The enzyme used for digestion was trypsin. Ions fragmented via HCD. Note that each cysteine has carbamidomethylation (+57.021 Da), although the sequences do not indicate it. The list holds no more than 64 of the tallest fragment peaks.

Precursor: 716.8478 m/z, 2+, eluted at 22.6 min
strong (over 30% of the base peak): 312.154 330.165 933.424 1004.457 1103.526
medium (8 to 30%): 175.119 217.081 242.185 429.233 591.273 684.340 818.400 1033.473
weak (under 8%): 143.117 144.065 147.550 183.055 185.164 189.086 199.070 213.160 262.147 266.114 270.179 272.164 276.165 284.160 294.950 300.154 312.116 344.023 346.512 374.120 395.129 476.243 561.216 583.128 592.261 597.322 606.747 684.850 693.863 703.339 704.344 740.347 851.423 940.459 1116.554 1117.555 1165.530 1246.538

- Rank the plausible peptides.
  DTLVADNLDQ[Deamidated]ATR [0.99]

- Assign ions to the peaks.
  y1 175.119, LV-CO internal 185.164, a2 189.086, b2-H2O 199.070, LV internal 213.160, b2 217.081, y2 276.165, b3-H2O 312.154, b3 330.165, b4 429.233, y4 476.243, y5 591.273, y7 818.400, y8 933.424, y9 1004.457, y10 1103.526

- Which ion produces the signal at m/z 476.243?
  Ion y4 is the peak at m/z 476.243: the last 4 residues (QATR), charge 1+.

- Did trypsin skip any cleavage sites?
  None.

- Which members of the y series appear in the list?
  y1, y2, y4, y5, y7, y8, y9 and y10.

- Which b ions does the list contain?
  b2, b3 and b4.